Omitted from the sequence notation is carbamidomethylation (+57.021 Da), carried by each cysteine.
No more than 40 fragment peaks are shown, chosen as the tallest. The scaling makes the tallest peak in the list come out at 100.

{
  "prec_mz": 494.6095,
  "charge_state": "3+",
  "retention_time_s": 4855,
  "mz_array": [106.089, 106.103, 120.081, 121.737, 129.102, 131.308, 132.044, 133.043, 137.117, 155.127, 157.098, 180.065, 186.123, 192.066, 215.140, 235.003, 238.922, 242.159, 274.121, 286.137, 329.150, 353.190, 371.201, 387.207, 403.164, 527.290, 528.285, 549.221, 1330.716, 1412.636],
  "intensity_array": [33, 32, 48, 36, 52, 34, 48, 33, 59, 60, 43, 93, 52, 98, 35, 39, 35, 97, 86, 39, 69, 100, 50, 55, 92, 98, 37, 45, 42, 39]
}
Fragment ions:
imm. C(cam)	133.043
y1-H2O	137.117
y1	155.127
y2	242.159
b2	274.121
internal GVE	286.137
y3-H2O	353.190
y3	371.201
b3	387.207
internal CLE	403.164
y5	527.290
Sequences that fit:
* LCLELLNVGVESK(+8) (99%)
PTMs: a heavy SILAC label on K13; Molecular formula: C58[13C]6H112N14[15N]2O21S; Calculated mass: 1480.8051 Da; Bond coverage: 6 of 12; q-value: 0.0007; Protein match: Eukaryotic translation initiation factor 4 gamma 2 (EIF4G2, P78344); Position in protein: 96-108; Taxon: Homo sapiens; Precursor neutral mass: 1480.807 Da; Order not shown by the fragments: L1-C2, E4-V8, G9-V10

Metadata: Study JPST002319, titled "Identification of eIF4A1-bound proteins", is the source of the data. Origin (species): Homo sapiens. Sample conditions: strain: HEK293; material: cells; extract: streptavidin pulldown; silac mix: light naive cells vs heavy SBP-tagged eIF4A1-expressing cells. Proteolysis was carried out with trypsin. Analysis was carried out on Q Exactive.